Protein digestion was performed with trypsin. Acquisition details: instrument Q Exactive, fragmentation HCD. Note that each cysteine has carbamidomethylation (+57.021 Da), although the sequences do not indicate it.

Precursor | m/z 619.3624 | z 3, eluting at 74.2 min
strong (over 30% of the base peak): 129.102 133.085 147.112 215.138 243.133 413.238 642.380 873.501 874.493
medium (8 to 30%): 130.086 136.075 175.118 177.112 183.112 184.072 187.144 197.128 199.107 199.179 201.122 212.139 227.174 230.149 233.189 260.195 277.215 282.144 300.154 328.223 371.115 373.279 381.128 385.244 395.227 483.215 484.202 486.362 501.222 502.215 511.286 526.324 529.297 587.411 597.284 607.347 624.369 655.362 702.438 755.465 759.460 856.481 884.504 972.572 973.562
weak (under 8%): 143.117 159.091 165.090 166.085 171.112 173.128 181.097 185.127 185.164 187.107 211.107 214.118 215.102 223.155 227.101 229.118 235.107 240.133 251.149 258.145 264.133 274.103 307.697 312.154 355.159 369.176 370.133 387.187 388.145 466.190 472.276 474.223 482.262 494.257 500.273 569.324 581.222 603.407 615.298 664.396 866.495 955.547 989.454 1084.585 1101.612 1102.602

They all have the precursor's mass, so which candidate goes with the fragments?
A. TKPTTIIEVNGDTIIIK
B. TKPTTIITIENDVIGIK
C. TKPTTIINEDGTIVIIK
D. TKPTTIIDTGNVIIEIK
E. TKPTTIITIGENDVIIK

Answer: A

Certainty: 0.99
Annotation: 129.102 [y1-H2O+], 642.380 [b6+], 147.112 [y1+], 873.501 [y8+], 413.238 [internal-PTTI], 282.144 [internal-PTT-H2O], 759.460 [y7+], 884.504 [b8+], 373.279 [y3+], 260.195 [y2+], 230.149 [b2+], 130.086 [y1-NH3+], 300.154 [internal-PTT], 587.411 [y5+], 755.465 [b7+], 187.144 [y3++], 624.369 [b6-H2O+], 526.324 [internal-PTTII], 655.362 [internal-PTTIIE], 972.572 [y9+], 529.297 [b5+], 212.139 [b2-H2O+], 856.481 [y8-NH3+], 328.223 [internal-TII], 511.286 [b5-H2O+], 702.438 [y6+], 486.362 [y4+], 387.187 [internal-GDTI], 1101.612 [y10+], 388.145 [internal-NGDT], 866.495 [b8-H2O+], 1084.585 [y10-NH3+], 955.547 [y9-NH3+], 274.103 [internal-GDT], 664.396 [y12++]